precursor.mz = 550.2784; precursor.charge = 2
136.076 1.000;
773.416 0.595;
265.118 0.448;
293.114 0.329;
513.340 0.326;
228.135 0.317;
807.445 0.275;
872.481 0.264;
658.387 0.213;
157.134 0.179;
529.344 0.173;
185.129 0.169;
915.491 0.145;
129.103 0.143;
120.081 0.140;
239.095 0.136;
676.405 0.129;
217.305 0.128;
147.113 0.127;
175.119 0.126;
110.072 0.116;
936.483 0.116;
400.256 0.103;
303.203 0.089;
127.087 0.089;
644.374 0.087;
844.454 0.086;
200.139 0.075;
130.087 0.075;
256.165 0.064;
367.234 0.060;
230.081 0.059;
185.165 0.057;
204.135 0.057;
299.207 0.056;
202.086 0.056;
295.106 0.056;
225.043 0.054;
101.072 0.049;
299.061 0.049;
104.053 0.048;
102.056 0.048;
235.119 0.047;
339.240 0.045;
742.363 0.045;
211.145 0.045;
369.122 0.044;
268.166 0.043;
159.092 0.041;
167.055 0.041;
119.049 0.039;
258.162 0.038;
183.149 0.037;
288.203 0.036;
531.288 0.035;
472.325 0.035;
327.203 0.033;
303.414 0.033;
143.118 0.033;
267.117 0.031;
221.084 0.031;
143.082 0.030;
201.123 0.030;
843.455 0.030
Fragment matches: 147.113 [y1 +K]; 303.203 [y3 +GV]; 513.340 [y5 +PL]; 676.405 [y6 +Y]; 807.445 [y7 +M]; 936.483 [y8 +E]; 293.114 [b2 +YE]; 129.103 [y1-H2O]; 130.087 [y1-NH3]; 265.118 [a2]; 268.166 [int. PLG]; 367.234 [int. PLGV]; 102.056 [imm E]; 104.053 [imm M]; 136.076 [imm Y]
ID: YEMYPLGVK (confident, 99%)
Modifications: none
Explained intensity: 42%
Backbone bonds with an ion: 6 of 8
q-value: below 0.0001
From protein: D-beta-hydroxybutyrate dehydrogenase, mitochondrial (BDH1, Q02338)
Protein positions: 224-232
Further peaks fit a co-eluting peptide: GGIVDEGALLR, 2+, precursor 550.31. Ions: 175.119 [y1]; 228.135 [b3]; 288.203 [y2]; 327.203 [b4]; 472.325 [y4]; 529.344 [y5]; 658.387 [y6]; 773.416 [y7]; 872.481 [y8]

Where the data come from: The material is from Homo sapiens. Sample details: material: brain tissue; clinical group: idiopathic Parkinson's disease. Proteolytic enzyme: trypsin. Peptides were fragmented with HCD and the spectra were recorded on Q Exactive HF.